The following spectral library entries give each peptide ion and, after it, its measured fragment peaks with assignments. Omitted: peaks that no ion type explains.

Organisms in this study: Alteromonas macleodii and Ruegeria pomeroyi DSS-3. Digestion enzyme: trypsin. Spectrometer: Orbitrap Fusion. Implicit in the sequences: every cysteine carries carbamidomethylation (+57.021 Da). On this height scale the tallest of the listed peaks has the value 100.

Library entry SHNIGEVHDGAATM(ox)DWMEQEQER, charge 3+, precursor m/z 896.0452
225.098,100.0 "b2";175.118,35.8 "y1";949.402,35.1 "y7";339.141,33.8 "b3";818.360,32.1 "y6";1135.479,24.4 "y8";1250.519,21.4 "y9";737.355,17.2 "b7";
689.323,16.7 "y5";561.261,9.4 "y4";594.776,8.3 "b12^2+";452.227,8.1 "b4";638.296,8.0 "b6";1498.571,7.7 "y11";1232.496,7.6 "y9-H2O";197.103,7.0 "a2";
989.442,6.9 "b9";1222.515,6.1 "y21-H2O^2+";432.221,6.0 "y3";495.224,5.9 "b9^2+";559.249,5.5 "b11^2+";523.740,5.4 "b10^2+";237.134,5.0 "int VH";322.114,4.6 "b3-NH3";
207.087,4.0 "b2-H2O";253.092,3.9 "int HD"
Posterior probability: 0.99

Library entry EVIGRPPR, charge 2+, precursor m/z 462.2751
201.124,100.0 "a2";565.322,66.1 "y5-NH3";453.270,53.2 "prec-H2O^2+";369.225,52.2 "y3";678.406,48.3 "y6-NH3";175.119,48.2 "y1";397.754,36.9 "y7^2+";229.118,33.3 "b2";
555.326,23.1 "b5";348.219,17.8 "y6^2+";582.347,13.0 "y5";211.108,12.3 "b2-H2O";695.430,12.2 "y6";352.199,10.6 "y3-NH3";339.708,8.7 "y6-NH3^2+";327.213,8.5 "int IGR";
508.299,6.7 "y4-NH3";158.092,6.4 "y1-NH3";537.317,6.1 "b5-H2O";527.331,5.8 "a5";291.678,5.3 "y5^2+";351.214,4.7 "y3-H2O";272.172,4.5 "y2";214.130,3.9 "int GR";
255.145,2.5 "y2-NH3";171.113,2.5 "int IG";749.428,2.5 "b7";195.113,2.4 "int PP"
Posterior probability: 0.99